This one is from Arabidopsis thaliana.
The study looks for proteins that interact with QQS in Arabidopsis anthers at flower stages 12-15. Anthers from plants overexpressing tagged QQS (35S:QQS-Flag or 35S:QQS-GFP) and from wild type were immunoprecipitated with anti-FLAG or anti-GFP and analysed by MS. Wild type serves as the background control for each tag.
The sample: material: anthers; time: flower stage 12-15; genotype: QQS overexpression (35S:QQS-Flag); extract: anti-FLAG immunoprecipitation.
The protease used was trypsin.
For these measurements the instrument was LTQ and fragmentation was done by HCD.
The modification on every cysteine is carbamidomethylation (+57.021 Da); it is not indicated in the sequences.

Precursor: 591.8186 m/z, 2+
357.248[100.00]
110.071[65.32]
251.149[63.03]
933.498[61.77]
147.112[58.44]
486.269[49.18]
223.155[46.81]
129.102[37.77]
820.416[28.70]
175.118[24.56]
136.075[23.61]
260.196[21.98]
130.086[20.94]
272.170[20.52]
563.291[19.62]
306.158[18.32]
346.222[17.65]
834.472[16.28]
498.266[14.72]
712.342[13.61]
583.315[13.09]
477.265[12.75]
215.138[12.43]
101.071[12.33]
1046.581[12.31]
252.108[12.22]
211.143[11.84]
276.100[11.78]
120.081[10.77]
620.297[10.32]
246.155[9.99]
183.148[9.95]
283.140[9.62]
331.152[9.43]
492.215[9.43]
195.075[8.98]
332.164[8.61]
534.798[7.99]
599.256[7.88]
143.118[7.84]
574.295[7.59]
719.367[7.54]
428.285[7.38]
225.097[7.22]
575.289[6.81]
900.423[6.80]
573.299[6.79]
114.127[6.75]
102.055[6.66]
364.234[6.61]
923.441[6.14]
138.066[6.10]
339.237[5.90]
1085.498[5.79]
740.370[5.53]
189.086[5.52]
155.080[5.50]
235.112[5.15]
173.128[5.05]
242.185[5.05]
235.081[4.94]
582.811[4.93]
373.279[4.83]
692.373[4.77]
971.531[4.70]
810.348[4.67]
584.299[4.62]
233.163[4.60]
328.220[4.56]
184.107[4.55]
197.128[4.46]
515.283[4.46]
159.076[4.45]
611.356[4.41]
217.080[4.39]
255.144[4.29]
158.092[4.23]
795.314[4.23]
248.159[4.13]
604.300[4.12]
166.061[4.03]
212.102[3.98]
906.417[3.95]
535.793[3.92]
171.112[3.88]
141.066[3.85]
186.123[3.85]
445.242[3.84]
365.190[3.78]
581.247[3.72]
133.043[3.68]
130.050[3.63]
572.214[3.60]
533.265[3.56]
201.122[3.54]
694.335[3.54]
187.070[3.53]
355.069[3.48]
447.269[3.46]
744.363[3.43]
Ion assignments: y1 (147.112), y2 (260.196), y3 (373.279), y7 (834.472), y8 (971.531), y8²⁺ (486.269), y9²⁺ (534.798), b2 (212.102), b7 (810.348), b8 (923.441), y1-H2O (129.102), y1-NH3 (130.086), y2-H2O (242.185), y8-H2O²⁺ (477.265), b2-NH3 (195.075), b3-H2O (331.152), b8-NH3 (906.417), a2 (184.107), p-H2O²⁺ (582.811), TIL internal (328.220), Imm-H (110.071), Imm-C(cam) (133.043)
Possible identities:
1. NPHSCTILIK (99%)
PTMs: only the fixed ones
Molecular formula: C51H87N15O15S
Calculated monoisotopic mass: 1181.6227 Da
Order not fixed by the main ion series: S4-I7